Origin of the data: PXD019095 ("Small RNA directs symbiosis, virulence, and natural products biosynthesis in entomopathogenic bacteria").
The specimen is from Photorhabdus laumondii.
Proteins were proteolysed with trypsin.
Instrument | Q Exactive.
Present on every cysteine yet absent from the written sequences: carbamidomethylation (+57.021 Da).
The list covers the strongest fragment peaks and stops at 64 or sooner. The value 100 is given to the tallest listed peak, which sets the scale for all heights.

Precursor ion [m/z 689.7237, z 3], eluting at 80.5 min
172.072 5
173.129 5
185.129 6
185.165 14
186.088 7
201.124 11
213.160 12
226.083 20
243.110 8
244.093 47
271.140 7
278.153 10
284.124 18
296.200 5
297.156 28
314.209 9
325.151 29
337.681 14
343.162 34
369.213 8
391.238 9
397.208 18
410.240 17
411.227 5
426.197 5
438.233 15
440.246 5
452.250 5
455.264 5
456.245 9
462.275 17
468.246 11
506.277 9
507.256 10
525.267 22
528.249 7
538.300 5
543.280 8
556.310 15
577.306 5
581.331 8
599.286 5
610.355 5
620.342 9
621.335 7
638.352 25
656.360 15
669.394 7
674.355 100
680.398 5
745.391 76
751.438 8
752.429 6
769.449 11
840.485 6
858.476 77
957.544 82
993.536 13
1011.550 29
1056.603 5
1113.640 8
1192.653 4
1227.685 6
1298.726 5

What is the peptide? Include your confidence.
1. ENVISIIANGVVLAPDALMK, probability 0.99

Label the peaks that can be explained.
278.153: y2; 391.238: y3; 462.275: y4; 577.306: y5; 674.355: y6; 337.681: y6 2+; 745.391: y7; 858.476: y8; 957.544: y9; 1113.640: y11; 1227.685: y12; 1298.726: y13; 244.093: b2; 343.162: b3; 456.245: b4; 543.280: b5; 656.360: b6; 769.449: b7; 840.485: b8; 1011.550: b10; 226.083: b2-H2O; 325.151: b3-H2O; 438.233: b4-H2O; 525.267: b5-H2O; 638.352: b6-H2O; 751.438: b7-H2O; 993.536: b10-H2O; 1192.653: b12-NH3; 172.072: internal-NG; 173.129: internal-IS-CO; 185.129: internal-IA; 185.165: internal-VI-CO; 186.088: internal-AN; 201.124: internal-IS; 213.160: internal-VI; 243.110: internal-ANG; 271.140: internal-NGV; 284.124: internal-APD; 296.200: internal-ISI-H2O; 314.209: internal-ISI; 397.208: internal-LAPD; 528.249: internal-PDALM; 752.429: b7-H2O isotope

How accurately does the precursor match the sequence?
Referenced to the computed m/z of 689.7221, the error is +2.3 ppm.

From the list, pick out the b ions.
b2, b3, b4, b5, b6, b7, b8 and b10.

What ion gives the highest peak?
m/z: 674.355 | Ion: y6 | Description: the last 6 residues (PDALMK), charge 1+

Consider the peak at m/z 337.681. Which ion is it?
Peak at m/z 337.681, assigned y6 2+: the last 6 residues (PDALMK), charge 2+.